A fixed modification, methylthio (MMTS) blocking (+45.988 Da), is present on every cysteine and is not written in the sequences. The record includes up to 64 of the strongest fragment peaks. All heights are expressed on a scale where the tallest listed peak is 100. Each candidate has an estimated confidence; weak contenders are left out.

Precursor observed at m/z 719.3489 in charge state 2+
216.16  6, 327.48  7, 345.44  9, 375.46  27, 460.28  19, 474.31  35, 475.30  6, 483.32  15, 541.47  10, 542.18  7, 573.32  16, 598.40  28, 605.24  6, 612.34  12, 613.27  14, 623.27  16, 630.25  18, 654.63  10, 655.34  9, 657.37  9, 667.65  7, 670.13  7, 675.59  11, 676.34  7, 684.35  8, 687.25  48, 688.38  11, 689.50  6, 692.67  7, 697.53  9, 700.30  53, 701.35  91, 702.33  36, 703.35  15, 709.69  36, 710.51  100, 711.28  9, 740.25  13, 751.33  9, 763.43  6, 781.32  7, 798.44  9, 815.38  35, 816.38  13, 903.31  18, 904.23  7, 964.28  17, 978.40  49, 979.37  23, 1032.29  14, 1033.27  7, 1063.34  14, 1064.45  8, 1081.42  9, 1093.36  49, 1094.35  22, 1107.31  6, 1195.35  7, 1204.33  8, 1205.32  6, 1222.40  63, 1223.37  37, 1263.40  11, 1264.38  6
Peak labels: [(710.51, "precursor-H2O^2"), (1222.40, "y(10)"), (1093.36, "y(9)"), (978.40, "y(8)"), (687.25, "y(6)"), (1223.37, "y(10) M+1"), (815.38, "y(7)"), (474.31, "y(4)"), (979.37, "y(8) M+1"), (1094.35, "y(9) M+1"), (460.28, "b(4)"), (964.28, "b(8)"), (573.32, "y(5)"), (623.27, "b(5)"), (1063.34, "b(9)"), (816.38, "y(7) M+1"), (1263.40, "b(11)"), (688.38, "y(6) M+1"), (751.33, "b(6)"), (1064.45, "b(9) M+1"), (1204.33, "y(10)-H2O"), (670.13, "y(6)-NH3"), (216.16, "b(2)"), (1205.32, "y(10)-H2O M+1"), (605.24, "b(5)-H2O"), (1264.38, "b(11) M+1"), (475.30, "y(4) M+1")]
Call: SKEDYQNVVAER (confidence 99%)
PTMs: none
Precursor mass error: -4.4 ppm
Cleavages seen: 9 of 11
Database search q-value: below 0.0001
Protein match: Titin (BEMITA_LOCUS10441, A0A9P0CAV9)
Species: Bemisia tabaci
Order not shown by the fragments: S1-K2, A10-E11

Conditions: The sample material stems from Bemisia tabaci. The sample: material: whole adult insects; medium: cotton seedlings. The digesting enzyme was trypsin. MS used: LTQ Orbitrap Velos. Low-resolution MS/MS; allow 0.5 m/z on fragment masses.